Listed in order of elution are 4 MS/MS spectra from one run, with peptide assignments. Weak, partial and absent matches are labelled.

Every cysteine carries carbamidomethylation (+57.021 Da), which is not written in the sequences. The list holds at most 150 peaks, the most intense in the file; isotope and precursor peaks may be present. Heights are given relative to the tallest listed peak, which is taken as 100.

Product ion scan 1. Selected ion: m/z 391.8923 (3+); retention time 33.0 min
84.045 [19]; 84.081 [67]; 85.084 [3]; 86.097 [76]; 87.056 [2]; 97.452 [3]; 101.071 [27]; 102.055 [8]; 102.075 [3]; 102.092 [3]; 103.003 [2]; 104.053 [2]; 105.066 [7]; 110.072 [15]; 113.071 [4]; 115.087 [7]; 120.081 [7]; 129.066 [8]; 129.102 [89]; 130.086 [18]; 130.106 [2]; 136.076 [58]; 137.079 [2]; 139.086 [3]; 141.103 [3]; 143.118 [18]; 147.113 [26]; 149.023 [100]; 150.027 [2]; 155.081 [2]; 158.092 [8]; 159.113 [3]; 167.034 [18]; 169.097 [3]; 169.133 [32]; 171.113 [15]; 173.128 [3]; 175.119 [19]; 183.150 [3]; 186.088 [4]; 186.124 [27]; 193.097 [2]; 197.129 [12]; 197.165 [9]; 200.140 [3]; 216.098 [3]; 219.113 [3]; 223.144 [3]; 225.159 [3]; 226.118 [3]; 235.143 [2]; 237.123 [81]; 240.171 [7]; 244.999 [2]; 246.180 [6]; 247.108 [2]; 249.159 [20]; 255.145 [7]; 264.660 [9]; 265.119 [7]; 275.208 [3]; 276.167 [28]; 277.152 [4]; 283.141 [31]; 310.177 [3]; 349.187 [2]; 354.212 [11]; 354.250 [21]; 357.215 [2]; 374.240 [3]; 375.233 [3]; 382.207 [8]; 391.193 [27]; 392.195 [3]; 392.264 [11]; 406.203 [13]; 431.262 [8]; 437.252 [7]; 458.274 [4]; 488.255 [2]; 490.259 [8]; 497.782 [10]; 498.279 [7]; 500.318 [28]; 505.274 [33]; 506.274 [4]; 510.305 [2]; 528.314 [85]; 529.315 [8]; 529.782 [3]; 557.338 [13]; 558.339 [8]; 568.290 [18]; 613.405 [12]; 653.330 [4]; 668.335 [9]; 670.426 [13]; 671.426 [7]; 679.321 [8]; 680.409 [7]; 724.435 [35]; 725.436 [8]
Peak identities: [(147.113, "y1 +K"), (246.180, "y2 +V"), (374.240, "y3 +Q"), (431.262, "y4 +G"), (528.314, "y5 +P"), (264.660, "y5++"), (724.435, "y7 +PV"), (265.119, "b2 +TY"), (129.102, "y1-H2O"), (130.086, "y1-NH3"), (357.215, "y3-NH3"), (247.108, "b2-H2O"), (505.274, "b10-H2O++"), (237.123, "a2"), (283.141, "internal PGQ"), (349.187, "internal YGK"), (382.207, "internal VPGQ"), (84.045, "imm Q-NH3"), (84.081, "imm K-NH3"), (101.071, "imm Q"), (136.076, "imm Y"), (85.084, "imm K-NH3 13C"), (102.075, "imm Q 13C"), (130.106, "y1-H2O 13C"), (137.079, "imm Y 13C"), (529.315, "y5 13C"), (725.436, "y7 13C")]
Rank 1: TYGKPVPGQVK
Posterior probability: 0.99
Modifications: none | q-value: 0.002

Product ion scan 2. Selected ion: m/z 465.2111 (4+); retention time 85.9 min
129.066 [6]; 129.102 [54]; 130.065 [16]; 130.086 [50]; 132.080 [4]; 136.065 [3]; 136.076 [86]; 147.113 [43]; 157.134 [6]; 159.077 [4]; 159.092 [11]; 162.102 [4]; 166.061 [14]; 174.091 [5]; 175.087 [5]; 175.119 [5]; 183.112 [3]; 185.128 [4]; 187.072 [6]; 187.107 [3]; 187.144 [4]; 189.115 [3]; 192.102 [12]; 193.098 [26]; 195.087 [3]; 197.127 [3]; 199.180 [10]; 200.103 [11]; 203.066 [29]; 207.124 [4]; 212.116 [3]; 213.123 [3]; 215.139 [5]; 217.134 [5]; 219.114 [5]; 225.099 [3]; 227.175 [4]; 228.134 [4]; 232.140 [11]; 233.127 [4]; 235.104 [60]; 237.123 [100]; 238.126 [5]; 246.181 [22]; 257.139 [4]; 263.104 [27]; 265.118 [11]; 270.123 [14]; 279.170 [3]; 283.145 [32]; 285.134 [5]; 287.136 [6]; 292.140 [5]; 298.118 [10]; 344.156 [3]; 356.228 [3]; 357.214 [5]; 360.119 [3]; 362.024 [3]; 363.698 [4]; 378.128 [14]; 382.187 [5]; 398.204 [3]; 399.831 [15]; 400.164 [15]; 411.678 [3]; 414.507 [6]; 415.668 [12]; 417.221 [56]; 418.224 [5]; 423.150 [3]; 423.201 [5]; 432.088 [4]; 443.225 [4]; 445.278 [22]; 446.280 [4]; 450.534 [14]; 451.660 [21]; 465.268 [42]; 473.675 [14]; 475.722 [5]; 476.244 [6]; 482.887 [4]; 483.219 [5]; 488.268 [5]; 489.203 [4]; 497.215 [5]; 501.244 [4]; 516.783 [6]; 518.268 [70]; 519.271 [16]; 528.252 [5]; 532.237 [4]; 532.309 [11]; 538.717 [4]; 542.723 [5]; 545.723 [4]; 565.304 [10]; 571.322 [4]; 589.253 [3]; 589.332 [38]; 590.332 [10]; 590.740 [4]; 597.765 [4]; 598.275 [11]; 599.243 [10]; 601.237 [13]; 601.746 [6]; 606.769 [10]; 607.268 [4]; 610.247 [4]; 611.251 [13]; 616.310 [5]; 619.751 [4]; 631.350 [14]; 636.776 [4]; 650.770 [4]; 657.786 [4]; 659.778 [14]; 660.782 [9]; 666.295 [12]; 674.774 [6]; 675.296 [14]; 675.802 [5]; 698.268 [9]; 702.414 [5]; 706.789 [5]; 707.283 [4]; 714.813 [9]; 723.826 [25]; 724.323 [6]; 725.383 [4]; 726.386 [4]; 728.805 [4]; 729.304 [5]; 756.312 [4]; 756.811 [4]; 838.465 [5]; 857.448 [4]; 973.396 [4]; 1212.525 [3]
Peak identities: [(147.113, "y1 +K"), (246.181, "y2 +V"), (445.278, "y4 +AQ"), (532.309, "y5 +S"), (589.332, "y6 +G"), (363.698, "y7++ +H"), (1212.525, "y11"), (606.769, "y11++"), (675.296, "y12++ +H"), (450.534, "y12+++"), (723.826, "y13++ +P"), (482.887, "y13+++"), (265.118, "b2 +TY"), (473.675, "b7++"), (129.102, "y1-H2O"), (130.086, "y1-NH3"), (356.228, "y3-H2O"), (357.214, "y3-NH3"), (571.322, "y6-H2O"), (398.204, "y8-H2O++"), (597.765, "y11-H2O++"), (666.295, "y12-H2O++"), (714.813, "y13-H2O++"), (698.268, "b12-H2O++"), (237.123, "a2"), (287.136, "internal SAQ"), (344.156, "internal GSAQ"), (382.187, "internal FPH"), (136.076, "imm Y"), (238.126, "a2 13C"), (446.280, "y4 13C"), (483.219, "y13+++ 13C"), (590.332, "y6 13C"), (607.268, "y11++ 13C"), (675.802, "y12++ 13C"), (724.323, "y13++ 13C")]
Rank 1: TYFPHFDVSHGSAQVK plus a calcium ion in place of two protons (+37.947 Da), site not determined
Posterior probability: 0.90

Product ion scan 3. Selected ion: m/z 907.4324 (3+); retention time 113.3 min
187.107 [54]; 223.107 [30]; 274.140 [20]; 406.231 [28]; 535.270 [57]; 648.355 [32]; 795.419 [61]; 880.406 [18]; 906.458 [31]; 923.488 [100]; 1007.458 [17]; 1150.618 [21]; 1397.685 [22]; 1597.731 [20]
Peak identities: [(406.231, "y4"), (535.270, "y5 +E"), (648.355, "y6 +L"), (795.419, "y7 +F"), (923.488, "y8 +Q"), (1150.618, "y10 +NI"), (1397.685, "y12 +SC"), (1597.731, "y14 +AE"), (187.107, "b2 +SV"), (274.140, "b3 +S"), (880.406, "b8")]
Rank 1: SVSYEEGKELAESCNIQFLETSAK selected as M+1
Posterior probability: 0.90
Modifications: only the fixed ones | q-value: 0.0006

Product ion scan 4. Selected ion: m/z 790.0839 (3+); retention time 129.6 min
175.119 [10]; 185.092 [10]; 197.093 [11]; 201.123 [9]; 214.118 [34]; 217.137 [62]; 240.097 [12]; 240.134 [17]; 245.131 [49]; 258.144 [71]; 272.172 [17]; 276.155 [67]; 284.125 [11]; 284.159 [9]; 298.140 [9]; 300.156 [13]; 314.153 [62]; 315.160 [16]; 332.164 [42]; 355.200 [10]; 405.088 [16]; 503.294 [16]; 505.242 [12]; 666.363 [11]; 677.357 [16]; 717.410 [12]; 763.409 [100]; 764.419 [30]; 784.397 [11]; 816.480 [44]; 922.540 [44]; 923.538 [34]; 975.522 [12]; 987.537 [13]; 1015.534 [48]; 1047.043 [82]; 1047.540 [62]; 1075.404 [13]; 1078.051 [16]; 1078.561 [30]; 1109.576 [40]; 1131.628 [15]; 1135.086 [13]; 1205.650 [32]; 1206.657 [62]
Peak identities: [(276.155, "y2 +EK"), (1109.576, "y10"), (677.357, "y12++ +PF"), (1078.051, "y19++"), (1135.086, "y20++ +N"), (214.118, "b2 +VN"), (1015.534, "b9"), (1047.043, "b19++"), (258.144, "y2-H2O"), (197.093, "b2-NH3"), (298.140, "b3-NH3"), (987.537, "a9"), (784.397, "parent-NH3+++"), (1047.540, "b19++ 13C"), (1078.561, "y19++ 13C")]
Rank 1: VNTNYRPGLPFSGQVLLVDEK plus a sodium ion in place of a proton (+21.982 Da), site not determined
Posterior probability: 0.40
Runners-up: anything else [0.60]

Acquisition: Digest: trypsin. The peptides were measured on Q Exactive Plus.